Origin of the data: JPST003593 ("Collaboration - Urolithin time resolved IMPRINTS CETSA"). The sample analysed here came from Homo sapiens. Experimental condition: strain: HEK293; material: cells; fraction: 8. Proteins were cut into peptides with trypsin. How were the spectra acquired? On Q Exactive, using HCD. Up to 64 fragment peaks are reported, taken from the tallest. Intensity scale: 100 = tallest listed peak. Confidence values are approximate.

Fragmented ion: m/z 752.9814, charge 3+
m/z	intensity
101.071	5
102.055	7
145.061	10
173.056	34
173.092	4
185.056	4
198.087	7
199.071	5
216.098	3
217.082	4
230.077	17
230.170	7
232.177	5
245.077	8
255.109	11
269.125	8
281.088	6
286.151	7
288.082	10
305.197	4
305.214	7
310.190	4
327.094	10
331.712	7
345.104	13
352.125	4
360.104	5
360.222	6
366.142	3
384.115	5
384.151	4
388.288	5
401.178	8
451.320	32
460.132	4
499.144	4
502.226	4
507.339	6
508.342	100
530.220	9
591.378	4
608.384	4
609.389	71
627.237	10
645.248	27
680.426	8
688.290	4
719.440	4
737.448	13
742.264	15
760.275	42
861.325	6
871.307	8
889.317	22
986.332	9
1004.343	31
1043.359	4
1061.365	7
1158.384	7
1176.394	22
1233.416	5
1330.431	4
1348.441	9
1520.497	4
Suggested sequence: ERDEDDEDGDGDGDGATGK(tmtpro), confident, 99%
Formula: C80[13C]7H134N24[15N]2O44
Calculated monoisotopic mass: 2255.9223 Da
Precursor error: +0.0 ppm
Matched intensity: 86%
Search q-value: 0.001
Source protein: Methionine aminopeptidase 2 (METAP2, P50579)
Organism: Homo sapiens
Observed mass: 2255.922 Da
Interpreted peaks:
102.055 a1
145.061 internal-DG-CO
173.056 internal-DG
173.092 internal-AT
217.082 internal-DE-CO
230.077 internal-GDG
245.077 internal-DE
269.125 b2-NH3
286.151 b2
288.082 internal-DGD
305.197 y3++
305.214 cleaved tag
331.712 y4-H2O++
345.104 internal-DGDG
360.104 internal-DED
360.222 y5-H2O++
384.151 b3-NH3
401.178 b3
451.320 y1
502.226 a4
508.342 y2
530.220 b4
591.378 y3-H2O
609.389 y3
627.237 b5-H2O
645.248 b5
680.426 y4
719.440 y5-H2O
737.448 y5
742.264 b6-H2O
760.275 b6
861.325 a7
871.307 b7-H2O
889.317 b7
986.332 b8-H2O
1004.343 b8
1043.359 b9-H2O
1061.365 b9
1158.384 b10-H2O
1176.394 b10
1233.416 b11
1330.431 b12-H2O
1348.441 b12
1520.497 b14